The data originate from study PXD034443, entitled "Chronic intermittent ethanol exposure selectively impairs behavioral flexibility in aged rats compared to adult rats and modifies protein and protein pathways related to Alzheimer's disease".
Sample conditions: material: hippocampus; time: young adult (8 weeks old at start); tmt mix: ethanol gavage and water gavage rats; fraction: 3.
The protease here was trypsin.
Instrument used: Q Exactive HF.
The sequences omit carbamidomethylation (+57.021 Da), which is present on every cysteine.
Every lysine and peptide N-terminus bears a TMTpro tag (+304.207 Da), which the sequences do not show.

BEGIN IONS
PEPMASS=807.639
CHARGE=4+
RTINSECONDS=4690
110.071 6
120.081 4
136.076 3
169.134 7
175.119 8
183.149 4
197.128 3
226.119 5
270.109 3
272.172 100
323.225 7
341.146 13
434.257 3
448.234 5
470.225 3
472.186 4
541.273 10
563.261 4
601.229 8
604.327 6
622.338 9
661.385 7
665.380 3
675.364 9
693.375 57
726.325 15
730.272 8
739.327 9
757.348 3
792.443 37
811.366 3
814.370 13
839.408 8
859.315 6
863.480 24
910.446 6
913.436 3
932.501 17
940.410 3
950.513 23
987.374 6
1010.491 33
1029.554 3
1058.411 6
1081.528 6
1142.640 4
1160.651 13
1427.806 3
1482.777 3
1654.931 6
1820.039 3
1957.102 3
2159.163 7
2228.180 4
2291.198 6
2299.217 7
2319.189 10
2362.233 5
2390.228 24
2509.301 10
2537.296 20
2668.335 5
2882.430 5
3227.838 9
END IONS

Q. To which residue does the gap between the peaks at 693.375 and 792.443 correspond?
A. The residue mass of valine (V) is 99.068, which matches the gap of 99.068.

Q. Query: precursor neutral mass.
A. Using (m/z − 1.00728) × 4, the mass is 3226.527 Da.

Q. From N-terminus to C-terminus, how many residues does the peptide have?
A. Peptide length = 28 residues.

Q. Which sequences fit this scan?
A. ESTAVASPLPQDMEEEQAPVGSEPGDPR (prob. 99%)

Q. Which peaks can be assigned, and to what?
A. y1 +R (175.119), y2 +P (272.172), y5 +PGD (541.273), y7 +SE (757.348), y8 +G (814.370), y9 +V (913.436), y10 +P (1010.491), y11 +A (1081.528), b1 +E (434.257), b3 +ST (622.338), b4 +A (693.375), b5 +V (792.443), b6 +A (863.480), b7 +S (950.513), b9 +PL (1160.651), b3-H2O (604.327), b4-H2O (675.364), b7-H2O (932.501), b8-H2O (1029.554), b9-H2O (1142.640), b12-H2O (1482.777), a4 (665.380), internal-PV-CO (169.134), internal-PV (197.128), internal-PQ (226.119), internal-PGD (270.109), internal-PQD (341.146), internal-PVGSE (470.225), internal-PQDM (472.186), internal-PQDME (601.229), internal-PQDMEE (730.272)

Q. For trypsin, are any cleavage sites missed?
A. The peptide contains none.

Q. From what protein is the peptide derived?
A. Tankyrase 1 binding protein 1 (Tnks1bp1, D3ZF26), residues 8 to 35; number of other genes with the same peptide: 1.